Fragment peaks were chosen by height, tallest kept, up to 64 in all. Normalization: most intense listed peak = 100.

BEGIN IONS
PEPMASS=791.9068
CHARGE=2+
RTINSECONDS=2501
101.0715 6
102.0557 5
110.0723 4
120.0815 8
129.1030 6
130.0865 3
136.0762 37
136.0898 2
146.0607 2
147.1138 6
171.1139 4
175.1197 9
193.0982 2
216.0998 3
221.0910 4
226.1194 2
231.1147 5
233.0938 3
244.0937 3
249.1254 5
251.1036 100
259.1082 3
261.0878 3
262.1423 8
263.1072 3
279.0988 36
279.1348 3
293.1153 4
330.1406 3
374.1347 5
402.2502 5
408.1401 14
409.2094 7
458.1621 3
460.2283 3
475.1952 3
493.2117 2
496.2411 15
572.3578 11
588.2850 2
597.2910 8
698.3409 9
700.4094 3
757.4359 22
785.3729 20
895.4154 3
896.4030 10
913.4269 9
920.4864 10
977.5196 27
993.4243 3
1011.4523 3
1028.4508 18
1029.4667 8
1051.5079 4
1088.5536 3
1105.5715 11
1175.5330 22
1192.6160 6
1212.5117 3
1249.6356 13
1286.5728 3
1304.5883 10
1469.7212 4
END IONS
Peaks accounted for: 175.1197: y1 +R; 402.2502: y3 +NL; 572.3578: y5 +GL; 700.4094: y6 +Q; 757.4359: y7 +G; 977.5196: y9 +GY; 1105.5715: y10 +Q; 1192.6160: y11 +S; 1249.6356: y12 +G; 1469.7212: y14 +GY; 171.1139: b2 +IG; 1011.4523: b10; 1088.5536: y10-NH3; 698.3409: y13-NH3^2; 460.2283: b5-H2O; 588.2850: b6-H2O; 330.1406: internal GSQG; 101.0715: imm. Q; 136.0762: imm. Y
Ranked matches:
- IGYGSQGYGQGLNLR - confident, 99%
Molecular formula: C69H107N21O22
Theoretical neutral mass: 1581.7900 Da
Precursor error: +5.7 ppm
Matched intensity: 31%
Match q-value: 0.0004
Species: Saccharomyces cerevisiae
Stretches of unproven order: G7-Y8, G11-L12, N13-L14

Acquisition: Organism(s): Saccharomyces cerevisiae. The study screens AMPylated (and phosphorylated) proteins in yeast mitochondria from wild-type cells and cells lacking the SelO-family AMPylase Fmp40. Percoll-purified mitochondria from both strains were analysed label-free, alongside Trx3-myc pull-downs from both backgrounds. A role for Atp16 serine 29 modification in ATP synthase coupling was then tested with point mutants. The sample: material: mitochondria; genotype: wild type; method: Orbitrap Exploris 480, DDA positive mode. For digestion, trypsin was used. Peptide fragmentation: HCD.